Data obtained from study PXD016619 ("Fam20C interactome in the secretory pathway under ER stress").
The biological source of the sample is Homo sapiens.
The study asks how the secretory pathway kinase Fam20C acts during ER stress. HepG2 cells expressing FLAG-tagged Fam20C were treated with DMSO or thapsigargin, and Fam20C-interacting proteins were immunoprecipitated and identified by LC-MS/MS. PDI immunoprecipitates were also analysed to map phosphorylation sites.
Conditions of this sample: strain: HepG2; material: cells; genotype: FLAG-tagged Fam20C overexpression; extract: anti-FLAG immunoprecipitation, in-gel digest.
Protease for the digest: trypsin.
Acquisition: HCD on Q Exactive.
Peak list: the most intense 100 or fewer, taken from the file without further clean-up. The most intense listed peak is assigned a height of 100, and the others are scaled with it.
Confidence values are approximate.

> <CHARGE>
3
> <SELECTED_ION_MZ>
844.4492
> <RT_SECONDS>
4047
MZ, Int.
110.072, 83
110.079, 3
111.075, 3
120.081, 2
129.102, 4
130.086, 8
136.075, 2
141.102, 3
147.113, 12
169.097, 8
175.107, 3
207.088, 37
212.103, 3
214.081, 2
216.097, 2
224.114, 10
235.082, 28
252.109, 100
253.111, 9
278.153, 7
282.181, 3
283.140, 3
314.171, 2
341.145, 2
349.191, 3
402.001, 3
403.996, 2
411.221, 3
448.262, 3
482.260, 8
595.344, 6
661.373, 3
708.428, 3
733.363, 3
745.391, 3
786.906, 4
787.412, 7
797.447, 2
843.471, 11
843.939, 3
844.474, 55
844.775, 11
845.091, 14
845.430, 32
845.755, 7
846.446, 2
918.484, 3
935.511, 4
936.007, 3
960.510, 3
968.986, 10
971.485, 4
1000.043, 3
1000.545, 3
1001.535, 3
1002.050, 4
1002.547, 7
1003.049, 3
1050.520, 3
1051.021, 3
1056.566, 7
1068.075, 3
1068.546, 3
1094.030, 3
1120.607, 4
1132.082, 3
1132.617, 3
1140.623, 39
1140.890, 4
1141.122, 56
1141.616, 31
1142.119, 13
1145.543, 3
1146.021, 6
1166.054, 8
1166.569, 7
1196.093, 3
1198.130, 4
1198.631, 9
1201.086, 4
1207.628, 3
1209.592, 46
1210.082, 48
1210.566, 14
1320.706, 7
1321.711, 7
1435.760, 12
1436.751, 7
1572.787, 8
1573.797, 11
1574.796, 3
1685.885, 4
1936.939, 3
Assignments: 147.113 y1 +K, 278.153 y2 +M, 349.191 y3 +A, 448.262 y4 +V, 1120.607 y10, 1207.628 y11 +S, 1320.706 y12 +L, 1435.760 y13 +D, 1572.787 y14 +H, 786.906 y14 2+, 1685.885 y15 +L, 935.511 y17 2+ +AL, 1000.043 y18 2+ +E, 1056.566 y19 2+ +I, 1140.623 y21 2+ +PA, 252.109 b2 +HN, 733.363 b7, 846.446 b8 +L, 129.102 y1-H2O, 130.086 y1-NH3, 235.082 b2-NH3, 224.114 a2, 141.102 int PA-CO, 169.097 int PA, 212.103 int NP, 216.097 int SQ, 282.181 int PAI, 283.140 int NPA, 314.171 int AIE, 411.221 int PAIE, 482.260 int PAIEA, 595.344 int PAIEAL, 110.072 imm. H, 111.075 imm. H 13C, 253.111 b2 13C, 787.412 y14 2+ 13C, 936.007 y17 2+ 13C, 1000.545 y18 2+ 13C, 1141.122 y21 2+ 13C, 1141.616 y21 2+ 13C2, 1142.119 y21 2+ 13C3, 1321.711 y12 13C, 1573.797 y14 13C, 1574.796 y14 13C2
Assignment: HNPAIEALLHDLSSQRITSVAMK [high]
PTMs: none | Share of listed intensity explained: 56% | Backbone bonds with an ion: 15 of 22 | Protein: Extracellular serine/threonine protein kinase FAM20C (FAM20C, Q8IXL6) | Neutral mass: 2530.326 Da | Stretches of unproven order: H1-N2, P3-A4, S14-S19